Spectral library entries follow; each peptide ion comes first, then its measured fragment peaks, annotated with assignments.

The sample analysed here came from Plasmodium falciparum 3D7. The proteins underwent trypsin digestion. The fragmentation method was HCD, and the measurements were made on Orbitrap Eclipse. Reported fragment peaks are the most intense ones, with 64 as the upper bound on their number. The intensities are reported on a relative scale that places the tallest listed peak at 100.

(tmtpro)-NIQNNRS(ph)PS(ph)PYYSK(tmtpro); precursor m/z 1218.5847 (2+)
173.150(8)
181.581(16)
181.588(18)
195.076(7)
198.135(20)
230.170(55)
232.177(14)
233.128(8)
233.180(21)
305.215(78) "whole tag"
388.288(34)
391.263(11) "a1+"
419.258(83) "b1+"
451.321(57) "y1+"
504.347(23) "a2+"
520.342(8) "y2-H2O+"
532.342(39) "b2+"
538.353(68) "y2+"
660.401(28) "b3+"
701.416(47) "y3+"
774.446(14) "b4+"
860.492(8) "a5+"
888.487(22) "b5+"
905.514(10)
961.533(52) "y5+"
962.536(60) "y5+ 13C"
985.546(8)
1001.581(9)
1002.572(19)
1016.593(13) "a6+"
1027.568(18) "b6-NH3+"
1044.588(31) "b6+"
1058.549(31)
1062.607(10)
1063.603(11)
1085.615(13)
1095.594(11)
1096.589(21)
1103.621(19)
1107.113(17)
1112.105(17)
1112.599(31)
1113.610(95) "b7-H3PO4+"
1114.611(96) "b7-H3PO4+ 13C"
1121.110(100)
1127.605(9) "y7-H3PO4+"
1128.610(19)
1130.115(100)
1139.120(15)
1145.617(9)
1170.096(12)
1179.609(10)
1262.660(10)
1263.657(12)
1279.683(34)
1280.683(46)
1297.694(40)
1298.696(55)
1378.661(11)
1530.822(7)
1693.873(9)
1808.908(9)
1825.932(10)
1826.918(16)
Confidence in the match: secure, 99%

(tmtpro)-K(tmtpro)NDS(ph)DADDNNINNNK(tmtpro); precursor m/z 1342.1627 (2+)
173.149(8)
179.170(7)
181.579(10)
181.586(100)
212.067(6)
229.093(8) "int(NN)"
230.170(65)
232.177(11)
233.180(16)
233.188(5)
248.194(7)
256.646(4)
257.897(5)
258.951(4)
263.317(4)
281.983(4)
289.592(4)
295.930(5)
305.215(67) "whole tag"
306.922(5)
375.541(5)
388.288(45)
426.921(5)
435.101(5)
435.398(5)
442.120(4)
451.321(49) "y1+"
474.140(5)
530.325(5)
548.337(7) "y2-NH3+"
565.364(33) "y2+"
662.382(11) "y3-NH3+"
679.407(28) "y3+"
690.376(5)
698.700(4)
708.775(5)
709.525(8) "a1+"
737.518(43) "b1+"
776.426(7) "y4-NH3+"
793.449(39) "y4+"
803.432(5)
804.415(6)
851.561(20) "b2+"
870.217(4)
906.533(7) "y5+"
948.020(5)
966.587(30) "b3+"
992.625(5)
1003.557(6) "y6-NH3+"
1035.610(9) "b4-H3PO4+"
1117.595(6) "y7-NH3+"
1134.621(10) "y7+"
1150.636(21) "b5-H3PO4+"
1168.646(9)
1249.647(6) "y8+"
1293.171(5) "parent-H3PO4++"
1336.700(13) "b7-H3PO4+"
1381.847(5)
1435.708(8) "y10+"
1451.728(8) "b8-H3PO4+"
1847.435(5)
1875.416(5)
1900.877(8)
1961.863(5)
Confidence in the match: secure, 99%

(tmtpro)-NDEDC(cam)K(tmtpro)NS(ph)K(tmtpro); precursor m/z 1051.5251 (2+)
110.071(4)
112.196(3)
113.941(2)
116.103(3)
117.971(3)
140.628(4)
174.764(3)
179.170(4)
180.873(4)
181.585(100)
181.591(6)
230.125(4)
230.170(35)
231.353(4)
232.177(6)
233.180(9)
291.637(4)
305.215(43) "whole tag"
351.202(4)
388.288(28)
392.247(4)
406.299(11)
419.258(12) "b1+"
451.320(23) "y1+"
505.767(4)
510.407(4)
520.343(7) "y2-H3PO4+"
534.285(21) "b2+"
634.385(7) "y3-H3PO4+"
636.687(4)
663.330(7) "b3+"
750.489(4)
778.355(16) "b4+"
793.406(4) "y8-H3PO4++"
850.427(5)
900.767(4)
993.532(8)
1002.536(46) "parent-H3PO4++"
1011.540(9)
1128.411(5)
1169.052(5)
1370.690(6) "b6+"
1484.725(6) "b7+"
1652.521(5)
1796.229(5)
1831.925(6)
1842.927(12)
1846.929(12)
1848.940(14)
1861.947(5)
Confidence in the match: secure, 99%